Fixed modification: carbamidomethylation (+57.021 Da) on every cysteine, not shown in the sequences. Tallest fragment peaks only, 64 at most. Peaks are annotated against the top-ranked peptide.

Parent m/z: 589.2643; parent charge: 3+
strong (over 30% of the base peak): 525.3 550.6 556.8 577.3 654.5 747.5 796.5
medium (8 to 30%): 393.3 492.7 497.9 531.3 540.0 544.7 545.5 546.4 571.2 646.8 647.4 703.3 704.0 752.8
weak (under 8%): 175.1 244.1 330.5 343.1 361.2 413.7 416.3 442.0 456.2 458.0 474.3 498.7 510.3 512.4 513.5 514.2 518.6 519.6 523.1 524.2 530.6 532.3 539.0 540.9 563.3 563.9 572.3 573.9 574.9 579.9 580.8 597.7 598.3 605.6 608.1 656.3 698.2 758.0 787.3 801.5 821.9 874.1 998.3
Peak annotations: prec-H3PO4+++ at 556.8 | y14++ or b15++ at 796.5 | y12-H3PO4++ at 654.5 | b15-H3PO4++ or y14-H3PO4++ at 747.5 | y12++ at 703.3 | y11++ at 646.8 | y13++ at 752.8 | y14+++ at 531.3 | b8-H3PO4++ or y8-H3PO4++ at 393.3 | y9-H2O++ at 497.9 | b4 at 361.2 | b7-H3PO4 at 656.3 | y9-H3PO4++ at 458.0 | b3-H2O at 244.1 | b5 at 474.3 | y4 at 416.3
Ranked matches:
- SSSVLS[Phospho]LEGS[Phospho]DKGLAR, probability 99%
Chemical formula: C66H118N20O32P2; Calculated mass: 1764.7696 Da; Share of listed intensity explained: 42%; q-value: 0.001; Species: Mus musculus

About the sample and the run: Origin (species): Mus musculus. Proteolysis was carried out with trypsin. Acquisition details: instrument LTQ Orbitrap, fragmentation CID. Fragment m/z values are accurate only to about 0.5.